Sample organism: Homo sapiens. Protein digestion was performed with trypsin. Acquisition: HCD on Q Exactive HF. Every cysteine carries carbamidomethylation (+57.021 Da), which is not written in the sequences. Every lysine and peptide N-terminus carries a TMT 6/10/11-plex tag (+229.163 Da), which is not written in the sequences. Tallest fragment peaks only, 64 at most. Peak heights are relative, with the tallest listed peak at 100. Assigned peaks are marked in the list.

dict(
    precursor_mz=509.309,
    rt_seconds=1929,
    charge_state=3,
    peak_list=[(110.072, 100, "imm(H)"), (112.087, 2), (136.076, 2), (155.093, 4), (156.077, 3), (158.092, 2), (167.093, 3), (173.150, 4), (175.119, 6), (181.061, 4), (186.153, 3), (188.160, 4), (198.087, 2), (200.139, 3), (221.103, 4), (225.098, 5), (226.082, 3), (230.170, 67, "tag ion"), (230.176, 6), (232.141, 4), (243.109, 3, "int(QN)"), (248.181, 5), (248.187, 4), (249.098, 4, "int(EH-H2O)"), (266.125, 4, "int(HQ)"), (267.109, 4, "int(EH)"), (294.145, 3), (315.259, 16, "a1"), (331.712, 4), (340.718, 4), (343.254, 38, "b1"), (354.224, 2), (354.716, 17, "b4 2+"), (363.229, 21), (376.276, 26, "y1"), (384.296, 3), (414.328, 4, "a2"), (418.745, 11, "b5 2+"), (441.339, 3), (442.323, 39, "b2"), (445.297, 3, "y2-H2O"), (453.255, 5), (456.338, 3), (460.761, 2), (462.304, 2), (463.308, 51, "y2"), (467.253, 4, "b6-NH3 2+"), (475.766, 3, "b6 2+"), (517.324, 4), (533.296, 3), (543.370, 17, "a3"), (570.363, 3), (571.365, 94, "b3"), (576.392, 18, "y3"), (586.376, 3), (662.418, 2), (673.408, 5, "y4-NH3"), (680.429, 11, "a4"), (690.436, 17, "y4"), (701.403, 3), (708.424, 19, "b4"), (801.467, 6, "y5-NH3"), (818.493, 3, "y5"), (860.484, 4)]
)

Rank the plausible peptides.
IVEHQNLSK
Probability correct: 99%

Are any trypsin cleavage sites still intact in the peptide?
None.

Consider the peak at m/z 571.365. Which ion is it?
m/z 571.365 represents b3, namely the first 3 residues (IVE), charge 1+.